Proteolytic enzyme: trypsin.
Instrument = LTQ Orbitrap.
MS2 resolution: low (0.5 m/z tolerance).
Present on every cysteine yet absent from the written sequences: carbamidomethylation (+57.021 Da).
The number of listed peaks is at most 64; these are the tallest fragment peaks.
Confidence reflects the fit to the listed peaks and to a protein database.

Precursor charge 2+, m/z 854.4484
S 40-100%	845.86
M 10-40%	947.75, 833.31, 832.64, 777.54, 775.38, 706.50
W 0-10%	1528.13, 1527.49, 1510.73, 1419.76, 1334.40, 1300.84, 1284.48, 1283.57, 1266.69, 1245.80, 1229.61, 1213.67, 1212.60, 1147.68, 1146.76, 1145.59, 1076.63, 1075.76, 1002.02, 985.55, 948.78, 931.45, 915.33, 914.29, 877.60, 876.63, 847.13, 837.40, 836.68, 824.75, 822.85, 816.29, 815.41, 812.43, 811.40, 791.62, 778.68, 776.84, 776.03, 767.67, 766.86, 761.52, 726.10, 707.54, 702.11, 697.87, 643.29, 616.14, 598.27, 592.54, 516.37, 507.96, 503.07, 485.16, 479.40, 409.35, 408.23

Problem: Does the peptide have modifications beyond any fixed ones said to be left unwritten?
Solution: Yes. To be listed: a heavy SILAC label on R17.

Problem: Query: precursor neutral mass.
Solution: M = (m/z − 1.00728) × 2 = 1706.882 Da.

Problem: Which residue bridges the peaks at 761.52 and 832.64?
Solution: The gap is 71.12, which matches alanine (A), residue mass 71.04.

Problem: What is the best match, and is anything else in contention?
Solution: QCSSGLQAVANIAGGIR(+6.02) [99%]

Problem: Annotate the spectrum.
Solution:
845.86,prec-H2O++
832.64,b8
777.54,y8
706.50,y7
947.75,y10
479.40,y5
815.41,b8-NH3
1212.60,b12-NH3
408.23,y4
876.63,y9
1075.76,y11
1419.76,y15
1213.67,b12-NH3 isotope
931.45,b9
877.60,y9 isotope
1283.57,b13-NH3
1300.84,b13
778.68,y8 isotope
948.78,y10 isotope
1229.61,b12
1510.73,b16-NH3
616.14,b6-NH3
985.55,b10-NH3
761.52,b7
409.35,y4 isotope
1284.48,b13-NH3 isotope
816.29,b8-NH3 isotope
1076.63,y11 isotope
707.54,y7 isotope